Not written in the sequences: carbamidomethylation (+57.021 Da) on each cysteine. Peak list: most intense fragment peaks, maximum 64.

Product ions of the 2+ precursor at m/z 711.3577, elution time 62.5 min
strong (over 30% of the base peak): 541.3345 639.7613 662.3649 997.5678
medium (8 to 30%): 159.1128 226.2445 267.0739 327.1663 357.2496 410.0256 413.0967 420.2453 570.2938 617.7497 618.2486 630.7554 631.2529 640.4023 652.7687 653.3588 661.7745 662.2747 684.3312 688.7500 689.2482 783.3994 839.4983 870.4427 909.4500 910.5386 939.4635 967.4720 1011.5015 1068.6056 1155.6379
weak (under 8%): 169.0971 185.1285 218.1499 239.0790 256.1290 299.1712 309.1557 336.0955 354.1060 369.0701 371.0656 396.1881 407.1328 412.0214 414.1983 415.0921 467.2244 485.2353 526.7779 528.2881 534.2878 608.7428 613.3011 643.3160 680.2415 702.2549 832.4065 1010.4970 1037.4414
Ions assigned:
357.2496  y3
541.3345  y5
640.4023  y6
839.4983  y8
910.5386  y9
997.5678  y10
1068.6056  y11
1155.6379  y12
267.0739  b2
354.1060  b3
169.0971  b2-98
256.1290  b3-98
336.0955  b3-18
327.1663  b4-98
407.1328  b4-18
414.1983  b5-98
485.2353  b6-98
684.3312  b8-98
783.3994  b9-98
239.0790  a2
662.3649  prec-98^2
299.1712  internal-QAV
Proposed peptide: S[+79.9663]VSASAQAVPSPIK
Est. probability: 0.99
Formula: C58H101N16O23P
Theoretical neutral mass: 1420.6963 Da
Observed mass: 1420.701 Da

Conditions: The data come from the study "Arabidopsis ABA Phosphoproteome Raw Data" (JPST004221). organism=Arabidopsis thaliana. Phosphopeptides enriched by HAMMOC (hydroxy acid-modified metal oxide chromatography); label-free quantification by data-dependent acquisition on a Q Exactive. Sample details: strain: Col-0; genotype: wild type; material: shoot; treatment: abscisic acid (ABA); dose: 50 µM; time: 90 min; extract: phosphopeptide enrichment (HAMMOC). Proteins were cut into peptides with trypsin. The mass spectrometer used was Q Exactive, with HCD as the fragmentation method.